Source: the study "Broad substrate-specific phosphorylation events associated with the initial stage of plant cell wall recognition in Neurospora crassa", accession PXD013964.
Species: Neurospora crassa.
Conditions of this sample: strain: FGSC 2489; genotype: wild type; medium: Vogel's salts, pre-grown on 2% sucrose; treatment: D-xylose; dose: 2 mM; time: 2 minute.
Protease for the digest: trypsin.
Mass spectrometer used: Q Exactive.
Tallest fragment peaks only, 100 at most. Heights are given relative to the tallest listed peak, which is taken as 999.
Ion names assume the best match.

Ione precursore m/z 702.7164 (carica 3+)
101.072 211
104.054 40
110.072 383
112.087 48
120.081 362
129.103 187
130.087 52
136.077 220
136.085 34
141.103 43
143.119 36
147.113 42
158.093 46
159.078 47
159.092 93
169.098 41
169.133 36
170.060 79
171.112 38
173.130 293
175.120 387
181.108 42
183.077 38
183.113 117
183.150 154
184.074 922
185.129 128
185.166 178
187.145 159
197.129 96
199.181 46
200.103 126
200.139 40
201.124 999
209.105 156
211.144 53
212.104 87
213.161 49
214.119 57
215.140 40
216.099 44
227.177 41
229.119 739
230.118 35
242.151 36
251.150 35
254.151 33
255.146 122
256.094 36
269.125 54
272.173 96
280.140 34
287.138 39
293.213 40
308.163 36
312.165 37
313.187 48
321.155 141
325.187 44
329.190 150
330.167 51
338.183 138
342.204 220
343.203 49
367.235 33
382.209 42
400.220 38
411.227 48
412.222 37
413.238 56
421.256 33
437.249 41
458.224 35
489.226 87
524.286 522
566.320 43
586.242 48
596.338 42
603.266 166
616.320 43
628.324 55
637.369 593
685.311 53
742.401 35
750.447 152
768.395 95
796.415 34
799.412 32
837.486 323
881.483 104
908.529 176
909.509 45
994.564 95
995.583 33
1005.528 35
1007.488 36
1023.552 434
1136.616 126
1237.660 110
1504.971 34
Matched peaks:
y1 175.120
y2 338.183
y3 437.249
y4 524.286
y5 637.369
y6 750.447
y7 837.486
y8 908.529
y9 1023.552
y10 1136.616
y11 1237.660
b2 229.119
b3 342.204
b4 413.238
b6 628.324
y1-NH3 158.093
y2-NH3 321.155
y9-H2O 1005.528
a2 201.124
int AS 159.078
int IA 185.129
int TL-CO 187.145
int TL-H2O 197.129
int II-CO 199.181
int AQ 200.103
int TL 215.140
int QS 216.099
int II 227.177
int LQ 242.151
int AQS-H2O 269.125
int AQS 287.138
int IAQ 313.187
int TLD 330.167
int IAQS 400.220
int QTLD 458.224
imm. Q 101.072
imm. R-NH3 112.087
imm. Y 136.077
Sequence: DIIAQSLQTLDASLLSVYR
P(correct): 99%
Modifications: none
Formula: C93H156N24O31
Theoretical neutral mass: 2105.1368 Da
Matched intensity: 55%
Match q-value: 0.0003
Organism: Neurospora crassa